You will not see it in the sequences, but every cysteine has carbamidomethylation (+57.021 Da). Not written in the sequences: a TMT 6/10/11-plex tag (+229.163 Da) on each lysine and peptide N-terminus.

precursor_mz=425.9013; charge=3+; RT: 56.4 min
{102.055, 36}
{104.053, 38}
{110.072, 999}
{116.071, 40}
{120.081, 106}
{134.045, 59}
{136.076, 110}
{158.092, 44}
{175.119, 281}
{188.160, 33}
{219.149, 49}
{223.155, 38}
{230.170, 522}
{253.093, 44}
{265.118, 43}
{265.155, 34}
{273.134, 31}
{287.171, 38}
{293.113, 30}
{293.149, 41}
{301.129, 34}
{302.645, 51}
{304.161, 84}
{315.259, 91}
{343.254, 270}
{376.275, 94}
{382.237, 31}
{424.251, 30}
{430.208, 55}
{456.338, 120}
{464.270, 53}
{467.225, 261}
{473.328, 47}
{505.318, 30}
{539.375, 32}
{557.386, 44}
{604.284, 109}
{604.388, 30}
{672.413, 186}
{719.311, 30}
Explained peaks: y1 = 175.119, y2 = 304.161, y3 = 467.225, y4 = 604.284, y4^2 = 302.645, y5 = 719.311, b1 = 343.254, b2 = 456.338, b3 = 557.386, b4 = 672.413, y1-17 = 158.092, b3-18 = 539.375, a1 = 315.259, internal-N(deam)H = 253.093, internal-YE-28 = 265.118, internal-HY-28 = 273.134, internal-YE = 293.113, internal-HY = 301.129, imm(E) = 102.055, imm(H) = 110.072, imm(Y) = 136.076, intact tag = 230.170
Proposed peptide: LLTN(deam)HYER, almost certain
Modified residues: deamidation on N4; Elemental formula: C54[13C]4H91N14[15N]O17; Monoisotopic mass: 1274.6822 Da; Precursor error: -0.1 ppm; Intensity explained: 80%; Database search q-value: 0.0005; Measured neutral mass: 1274.682 Da

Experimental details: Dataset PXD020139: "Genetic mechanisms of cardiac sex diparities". The origin of the sample is Mus musculus. Sample conditions: material: heart; mixed conditions: sexes and strains or genotypes in one TMT set; fraction: 3. Protein cleavage by trypsin. Measured on Q Exactive HF (HCD).